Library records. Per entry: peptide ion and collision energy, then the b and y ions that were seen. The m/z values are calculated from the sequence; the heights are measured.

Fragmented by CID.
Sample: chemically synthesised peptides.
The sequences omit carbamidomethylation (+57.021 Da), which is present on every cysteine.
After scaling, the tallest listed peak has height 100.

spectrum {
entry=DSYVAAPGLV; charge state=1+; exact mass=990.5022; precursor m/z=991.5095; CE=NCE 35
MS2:
(385.245, 39) "y4"
(456.282, 14) "y5"
(527.319, 6) "y6"
(536.235, 2) "b5"
(607.272, 38) "b6"
(626.387, 3) "y7"
(704.325, 2) "b7"
(761.346, 5) "b8"
(789.451, 2) "y8"
(874.430, 100) "b9"
(876.483, 3) "y9"
}

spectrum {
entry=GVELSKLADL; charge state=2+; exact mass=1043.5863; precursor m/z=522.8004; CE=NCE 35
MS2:
(157.097, 5) "b2"
(247.129, 37) "y2"
(280.176, 3) "y5 2+"
(286.140, 15) "b3"
(318.166, 5) "y3"
(364.221, 1) "b7 2+"
(380.234, 2) "y7 2+"
(399.224, 27) "b4"
(399.740, 5) "b8 2+"
(431.250, 20) "y4"
(444.755, 39) "y8 2+"
(457.253, 43) "b9 2+"
(486.256, 27) "b5"
(494.290, 100) "y9 2+"
(559.345, 19) "y5"
(614.351, 11) "b6"
(646.377, 54) "y6"
(727.435, 12) "b7"
(759.461, 34) "y7"
(798.472, 68) "b8"
(888.504, 24) "y8"
(913.499, 34) "b9"
}

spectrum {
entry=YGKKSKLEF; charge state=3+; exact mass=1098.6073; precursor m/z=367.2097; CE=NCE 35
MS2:
(166.086, 24) "y1"
(221.092, 2) "b2"
(239.145, 5) "b4 2+"
(295.129, 1) "y2"
(312.174, 4) "y5 2+"
(346.708, 23) "b6 2+"
(349.187, 9) "b3"
(403.250, 7) "b7 2+"
(408.213, 2) "y3"
(440.269, 7) "y7 2+"
(467.771, 100) "b8 2+"
(468.779, 55) "y8 2+"
(477.282, 15) "b4"
(536.308, 1) "y4"
(623.340, 3) "y5"
(751.435, 1) "y6"
}

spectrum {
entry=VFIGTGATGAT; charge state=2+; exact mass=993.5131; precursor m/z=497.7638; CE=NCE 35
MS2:
(247.144, 69) "b2"
(248.124, 15) "y3"
(349.172, 38) "y4"
(360.228, 54) "b3"
(417.250, 15) "b4"
(420.209, 15) "y5"
(477.230, 100) "y6"
(518.297, 85) "b5"
(575.319, 8) "b6"
(578.278, 15) "y7"
(635.299, 92) "y8"
(646.356, 54) "b7"
(747.404, 38) "b8"
(748.384, 31) "y9"
(875.462, 92) "b10"
}

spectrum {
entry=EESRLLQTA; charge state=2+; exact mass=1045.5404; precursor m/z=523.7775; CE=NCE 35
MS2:
(191.103, 20) "y2"
(259.092, 3) "b2"
(319.161, 14) "y3"
(394.735, 2) "y7 2+"
(428.730, 8) "b7 2+"
(432.245, 6) "y4"
(459.256, 3) "y8 2+"
(479.254, 100) "b8 2+"
(502.226, 22) "b4"
(545.329, 2) "y5"
(615.310, 4) "b5"
(701.430, 3) "y6"
(728.394, 18) "b6"
(788.462, 6) "y7"
(856.452, 29) "b7"
}

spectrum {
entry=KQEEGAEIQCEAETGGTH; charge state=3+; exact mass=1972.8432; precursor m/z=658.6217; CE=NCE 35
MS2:
(257.124, 4) "y2"
(258.127, 3) "b4 2+"
(301.132, 2) "y6 2+"
(314.146, 17) "y3"
(336.651, 2) "y7 2+"
(371.167, 45) "y4"
(386.203, 9) "b3"
(401.172, 4) "y8 2+"
(443.219, 17) "b8 2+"
(472.215, 52) "y5"
(481.188, 39) "y9 2+"
(507.249, 25) "b9 2+"
(515.246, 13) "b4"
(545.217, 39) "y10 2+"
(572.267, 6) "b5"
(587.264, 47) "b10 2+"
(601.258, 100) "y6"
(643.305, 45) "b6"
(651.785, 12) "b11 2+"
(672.295, 55) "y7"
(687.304, 44) "b12 2+"
(701.799, 1) "y13 2+"
(730.310, 11) "y14 2+"
(751.825, 56) "b13 2+"
(772.347, 51) "b7"
(794.831, 10) "y15 2+"
(801.337, 31) "y8"
(802.349, 95) "b14 2+"
(830.860, 24) "b15 2+"
(859.352, 14) "y16 2+"
(885.431, 42) "b8"
(909.894, 24) "b17 2+"
(923.381, 7) "y17 2+"
(961.368, 57) "y9"
(1013.490, 23) "b9"
(1089.427, 9) "y10"
(1173.521, 3) "b10"
(1202.511, 1) "y11"
}

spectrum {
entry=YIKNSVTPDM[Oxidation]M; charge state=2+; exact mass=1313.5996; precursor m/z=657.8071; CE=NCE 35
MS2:
(277.155, 5) "b2"
(297.094, 6) "y2"
(405.250, 1) "b3"
(412.121, 3) "y3"
(509.173, 100) "y4"
(509.764, 16) "b9 2+"
(519.293, 3) "b4"
(576.275, 1) "y10 2+"
(583.282, 6) "b10 2+"
(606.325, 2) "b5"
(610.221, 63) "y5"
(705.393, 43) "b6"
(709.290, 2) "y6"
(796.322, 2) "y7"
(806.441, 88) "b7"
(910.365, 8) "y8"
(1018.520, 5) "b9"
(1038.459, 31) "y9"
}

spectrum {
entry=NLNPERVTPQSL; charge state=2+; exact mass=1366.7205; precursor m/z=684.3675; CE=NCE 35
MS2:
(228.134, 10) "b2"
(342.177, 7) "b3"
(412.225, 1) "b7 2+"
(439.230, 2) "b4"
(444.245, 71) "y4"
(462.749, 2) "b8 2+"
(465.256, 4) "y8 2+"
(511.275, 2) "b9 2+"
(513.783, 3) "y9 2+"
(545.293, 15) "y5"
(568.273, 4) "b5"
(570.804, 24) "y10 2+"
(575.304, 20) "b10 2+"
(618.820, 41) "b11 2+"
(627.346, 9) "y11 2+"
(644.361, 14) "y6"
(724.374, 6) "b6"
(800.462, 2) "y7"
(823.442, 16) "b7"
(924.490, 100) "b8"
(1026.558, 41) "y9"
(1140.601, 18) "y10"
(1149.601, 4) "b10"
}